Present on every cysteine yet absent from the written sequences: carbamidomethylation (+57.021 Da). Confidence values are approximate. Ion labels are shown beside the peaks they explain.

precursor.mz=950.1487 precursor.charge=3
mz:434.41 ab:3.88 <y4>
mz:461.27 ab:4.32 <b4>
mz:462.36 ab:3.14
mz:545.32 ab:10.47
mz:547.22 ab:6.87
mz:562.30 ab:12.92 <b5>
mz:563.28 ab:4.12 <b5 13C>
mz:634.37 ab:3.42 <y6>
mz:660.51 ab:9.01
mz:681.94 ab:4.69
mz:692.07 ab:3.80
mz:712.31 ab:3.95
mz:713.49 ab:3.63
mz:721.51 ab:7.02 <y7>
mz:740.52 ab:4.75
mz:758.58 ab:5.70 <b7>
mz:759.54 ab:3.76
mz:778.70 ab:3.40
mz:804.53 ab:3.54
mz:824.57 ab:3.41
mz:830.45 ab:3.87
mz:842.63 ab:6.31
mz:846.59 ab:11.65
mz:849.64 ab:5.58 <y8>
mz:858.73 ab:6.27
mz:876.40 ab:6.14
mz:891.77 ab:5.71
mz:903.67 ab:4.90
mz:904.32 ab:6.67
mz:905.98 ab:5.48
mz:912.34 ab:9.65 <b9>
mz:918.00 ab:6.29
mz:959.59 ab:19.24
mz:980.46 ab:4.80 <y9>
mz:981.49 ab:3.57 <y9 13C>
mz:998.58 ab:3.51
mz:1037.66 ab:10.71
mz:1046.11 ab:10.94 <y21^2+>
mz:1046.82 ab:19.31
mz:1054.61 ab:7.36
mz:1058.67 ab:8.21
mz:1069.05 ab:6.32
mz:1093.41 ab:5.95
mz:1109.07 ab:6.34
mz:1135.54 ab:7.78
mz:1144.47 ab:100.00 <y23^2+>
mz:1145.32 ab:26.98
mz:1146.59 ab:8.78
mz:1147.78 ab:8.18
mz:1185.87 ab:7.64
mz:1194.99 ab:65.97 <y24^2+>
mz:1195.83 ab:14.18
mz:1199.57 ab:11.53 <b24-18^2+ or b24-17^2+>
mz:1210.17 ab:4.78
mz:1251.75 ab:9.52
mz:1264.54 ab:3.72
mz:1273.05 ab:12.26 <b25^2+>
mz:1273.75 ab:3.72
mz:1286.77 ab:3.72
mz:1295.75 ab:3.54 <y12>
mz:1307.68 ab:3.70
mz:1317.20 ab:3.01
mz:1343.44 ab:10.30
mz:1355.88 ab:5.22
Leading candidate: (+42.01)-ASFITPVPGGVGPMTVAMLMQSTVESAK
Reliability: weak, 40%
Alternatives: something else (weak, 60%)
Observed mass: 2847.424 Da

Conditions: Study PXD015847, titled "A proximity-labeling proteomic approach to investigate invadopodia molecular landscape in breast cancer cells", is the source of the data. The sample is from Homo sapiens. The sample: strain: MDA-MB-231; material: cells; extract: avidin pulldown of biotinylated proteins. Proteins were subjected to digestion with trypsin. The instrument was LTQ Orbitrap Velos. Fragment m/z values are accurate only to about 0.5.